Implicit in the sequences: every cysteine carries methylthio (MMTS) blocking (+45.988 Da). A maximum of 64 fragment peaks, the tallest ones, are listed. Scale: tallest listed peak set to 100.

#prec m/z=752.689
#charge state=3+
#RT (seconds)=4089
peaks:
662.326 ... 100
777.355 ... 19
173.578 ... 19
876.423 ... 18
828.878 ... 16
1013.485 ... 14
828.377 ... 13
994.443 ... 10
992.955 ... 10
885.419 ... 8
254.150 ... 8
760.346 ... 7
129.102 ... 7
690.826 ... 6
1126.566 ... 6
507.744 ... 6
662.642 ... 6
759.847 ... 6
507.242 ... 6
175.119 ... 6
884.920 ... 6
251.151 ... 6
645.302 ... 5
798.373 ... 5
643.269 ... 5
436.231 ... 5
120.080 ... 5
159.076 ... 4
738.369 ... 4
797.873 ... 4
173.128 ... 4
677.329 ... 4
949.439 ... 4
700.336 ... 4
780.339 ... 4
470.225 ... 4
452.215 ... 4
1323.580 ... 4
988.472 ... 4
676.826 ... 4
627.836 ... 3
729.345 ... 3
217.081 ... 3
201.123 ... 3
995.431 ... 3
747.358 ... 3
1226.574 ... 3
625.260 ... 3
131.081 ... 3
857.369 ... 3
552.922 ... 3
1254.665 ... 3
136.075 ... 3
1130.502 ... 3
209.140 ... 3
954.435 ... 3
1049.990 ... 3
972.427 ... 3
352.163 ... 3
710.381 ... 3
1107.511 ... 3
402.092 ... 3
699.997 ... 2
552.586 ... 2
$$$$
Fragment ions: 175.119 (y1), 436.231 (y3), 662.326 (y5), 777.355 (y6), 876.423 (y7), 1013.485 (y8), 507.242 (y8^2+), 1126.566 (y9), 1254.665 (y10), 627.836 (y10^2+), 759.847 (y12^2+), 828.377 (y13^2+), 884.920 (y14^2+), 949.439 (y15^2+), 992.955 (y16^2+), 699.997 (y17^3+), 159.076 (b2), 1130.502 (b10), 690.826 (b12^2+), 797.873 (b14^2+), 645.302 (y5-NH3), 254.150 (b3-H2O), 470.225 (b5-H2O), 131.081 (a2), 173.128 (internal SL-CO), 201.123 (internal SL), 217.081 (internal SE), 251.151 (internal LH), 352.163 (internal HVD), 402.092 (internal HCD), 120.080 (Imm-F), 507.744 (y8^2+ isotope), 700.336 (y17^3+ isotope), 760.346 (y12^2+ isotope), 798.373 (b14^2+ isotope), 828.878 (y13^2+ isotope), 885.419 (y14^2+ isotope)
Sequences that fit: {"ASLSELHCDKLHVDPENFR": "99%"}
Calculated monoisotopic mass: 2255.0463 Da; Share of listed intensity explained: 74%; Measured neutral mass: 2255.045 Da; Order not shown by the fragments: A1-S2, C8-D9, P15-E16, N17-F18

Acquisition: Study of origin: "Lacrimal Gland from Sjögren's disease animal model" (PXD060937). Derived from Mus musculus. Digest: trypsin. How were the spectra acquired? On Orbitrap Fusion ETD, using HCD.